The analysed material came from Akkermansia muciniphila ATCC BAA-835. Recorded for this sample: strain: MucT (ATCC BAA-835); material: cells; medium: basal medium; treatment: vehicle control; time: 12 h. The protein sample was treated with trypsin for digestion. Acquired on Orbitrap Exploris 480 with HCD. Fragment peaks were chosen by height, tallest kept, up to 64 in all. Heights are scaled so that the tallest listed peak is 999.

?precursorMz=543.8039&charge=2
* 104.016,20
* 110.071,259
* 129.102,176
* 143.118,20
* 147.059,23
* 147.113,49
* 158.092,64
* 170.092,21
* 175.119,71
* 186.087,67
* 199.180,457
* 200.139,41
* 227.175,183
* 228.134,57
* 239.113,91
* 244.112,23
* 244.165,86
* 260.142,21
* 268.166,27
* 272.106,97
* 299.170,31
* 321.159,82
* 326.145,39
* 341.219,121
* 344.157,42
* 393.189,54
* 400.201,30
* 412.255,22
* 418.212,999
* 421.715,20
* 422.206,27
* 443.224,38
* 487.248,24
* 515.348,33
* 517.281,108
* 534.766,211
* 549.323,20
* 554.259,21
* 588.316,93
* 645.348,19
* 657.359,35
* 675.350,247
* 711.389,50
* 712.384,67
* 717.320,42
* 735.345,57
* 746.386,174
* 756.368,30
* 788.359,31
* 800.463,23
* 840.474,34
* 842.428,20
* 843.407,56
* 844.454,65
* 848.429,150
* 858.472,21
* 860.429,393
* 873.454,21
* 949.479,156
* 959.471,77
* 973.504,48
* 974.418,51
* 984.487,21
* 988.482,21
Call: LLNASAVPC[+71.0371]K
Posterior probability: 90%
Modified residues: propionamide on C9; Elemental formula: C47H83N13O14S; Calculated monoisotopic mass: 1085.5903 Da; Backbone bonds with an ion: 9 of 9; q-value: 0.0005; Protein match: Tubulin/FtsZ GTPase (Amuc_0152, B2ULV2); Protein positions: 51-60; Precursor neutral mass: 1085.593 Da
Labelled peaks: 147.113 is y1 +K; 321.159 is y2 +C[+71.0371]; 418.212 is y3 +P; 517.281 is y4 +V; 588.316 is y5 +A; 675.350 is y6 +S; 746.386 is y7 +A; 860.429 is y8 +N; 973.504 is y9 +L; 227.175 is b2 +LL; 341.219 is b3 +N; 412.255 is b4 +A; 129.102 is y1-H2O; 400.201 is y3-H2O; 843.407 is y8-NH3; 421.715 is y8-H2O++; 422.206 is y8-NH3++; 199.180 is a2; 158.092 is int NA-CO; 186.087 is int NA; 200.139 is int LN-CO; 228.134 is int LN; 244.112 is int PC[+71.0371]-CO; 268.166 is int AVP; 272.106 is int PC[+71.0371]; 299.170 is int LNA; 344.157 is int NASA